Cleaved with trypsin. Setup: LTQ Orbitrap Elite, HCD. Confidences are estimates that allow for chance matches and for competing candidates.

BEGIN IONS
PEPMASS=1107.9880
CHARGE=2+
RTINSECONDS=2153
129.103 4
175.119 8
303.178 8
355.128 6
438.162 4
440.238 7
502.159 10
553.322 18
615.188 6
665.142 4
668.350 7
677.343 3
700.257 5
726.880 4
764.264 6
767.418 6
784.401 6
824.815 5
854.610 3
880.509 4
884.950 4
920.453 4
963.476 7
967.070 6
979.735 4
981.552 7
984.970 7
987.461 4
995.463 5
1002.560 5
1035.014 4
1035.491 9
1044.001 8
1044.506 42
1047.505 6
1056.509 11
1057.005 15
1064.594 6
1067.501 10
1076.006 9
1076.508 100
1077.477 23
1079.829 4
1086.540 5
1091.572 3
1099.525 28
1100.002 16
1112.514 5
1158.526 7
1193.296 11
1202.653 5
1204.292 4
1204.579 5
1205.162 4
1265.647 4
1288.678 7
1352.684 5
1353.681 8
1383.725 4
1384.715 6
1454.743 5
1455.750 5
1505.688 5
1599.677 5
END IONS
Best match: [Gln->pyro-Glu]-QDAGM[Oxidation]FDVSHM[Oxidation]TIVDLHGAR (probable, 90%)
PTMs: cyclisation to pyroglutamate on the N-terminus, oxidation on M5 and oxidation on M11
Molecular formula: C93H143N27O32S2
Theoretical neutral mass: 2213.9834 Da
Mass error: -9.9 ppm
Share of listed intensity explained: 22%
Bonds covered: 13 of 19
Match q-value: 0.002
Order not fixed by the main ion series: Q1-G4, F6-D7, H10-M11, G18-A19
Marked peaks: y1+ 175.119 | y3+ 303.178 | b4+ 355.128 | b5-CH4SO+ 438.162 | y4+ 440.238 | b5+ 502.159 | y5+ 553.322 | y6+ 668.350 | b7-CH4SO+ 700.257 | b7+ 764.264 | y7+ 767.418 | y8+ 880.509 | y9+ 981.552 | y10-CH4SO+ 1064.594 | prec-CH4SO++ 1076.006 | y11+ 1265.647 | y12-CH4SO+ 1288.678 | y12+ 1352.684